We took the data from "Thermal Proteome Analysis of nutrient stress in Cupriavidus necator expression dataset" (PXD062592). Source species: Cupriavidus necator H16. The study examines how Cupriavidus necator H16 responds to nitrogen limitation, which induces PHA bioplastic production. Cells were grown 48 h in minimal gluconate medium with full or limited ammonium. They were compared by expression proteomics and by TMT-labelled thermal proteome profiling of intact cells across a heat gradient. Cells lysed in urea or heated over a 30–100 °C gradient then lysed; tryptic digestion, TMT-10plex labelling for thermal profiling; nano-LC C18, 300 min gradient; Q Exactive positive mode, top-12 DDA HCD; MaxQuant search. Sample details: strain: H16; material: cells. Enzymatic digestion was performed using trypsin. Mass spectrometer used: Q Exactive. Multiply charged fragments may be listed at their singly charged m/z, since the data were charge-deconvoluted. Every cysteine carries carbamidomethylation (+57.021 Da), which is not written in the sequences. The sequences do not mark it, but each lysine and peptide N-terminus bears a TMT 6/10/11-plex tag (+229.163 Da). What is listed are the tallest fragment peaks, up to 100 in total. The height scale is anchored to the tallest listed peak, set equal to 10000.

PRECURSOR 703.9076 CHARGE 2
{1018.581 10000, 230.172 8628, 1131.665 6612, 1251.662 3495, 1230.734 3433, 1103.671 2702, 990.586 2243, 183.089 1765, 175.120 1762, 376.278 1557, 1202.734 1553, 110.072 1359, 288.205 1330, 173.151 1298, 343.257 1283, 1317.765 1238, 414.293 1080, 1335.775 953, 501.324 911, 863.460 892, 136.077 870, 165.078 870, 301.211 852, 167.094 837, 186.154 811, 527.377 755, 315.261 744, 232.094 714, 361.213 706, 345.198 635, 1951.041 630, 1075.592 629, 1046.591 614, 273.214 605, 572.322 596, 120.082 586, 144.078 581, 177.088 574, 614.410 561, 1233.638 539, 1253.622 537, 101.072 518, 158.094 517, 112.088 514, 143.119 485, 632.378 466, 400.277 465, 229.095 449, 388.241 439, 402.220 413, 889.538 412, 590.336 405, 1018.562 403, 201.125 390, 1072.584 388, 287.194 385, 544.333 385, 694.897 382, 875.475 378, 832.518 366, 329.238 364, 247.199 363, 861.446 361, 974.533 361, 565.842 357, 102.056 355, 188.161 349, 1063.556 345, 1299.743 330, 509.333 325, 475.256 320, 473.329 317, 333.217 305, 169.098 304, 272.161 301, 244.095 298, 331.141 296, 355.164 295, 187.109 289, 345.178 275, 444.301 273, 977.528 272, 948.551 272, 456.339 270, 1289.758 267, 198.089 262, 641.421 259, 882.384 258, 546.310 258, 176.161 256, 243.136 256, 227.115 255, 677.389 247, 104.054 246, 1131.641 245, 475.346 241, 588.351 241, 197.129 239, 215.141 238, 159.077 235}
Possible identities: {"MNKGELVSA": 0.99}
Precursor mass error: +0.1 ppm | Backbone bonds with an ion: 8 of 8 | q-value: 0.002 | Species: Cupriavidus necator | Peptide ends: one end was not made by the enzyme
Labelled peaks: 1018.581 b5, 230.172 intact tag, 1131.665 b6, 1230.734 b7, 1103.671 a6, 990.586 a5, 1202.734 a7, 1317.765 b8, 361.213 b1, 177.088 y2, 889.538 b4, 544.333 int(KGE), 832.518 b3, 102.056 imm E, 475.256 b2, 333.217 a1, 104.054 imm M, 159.077 y2-H2O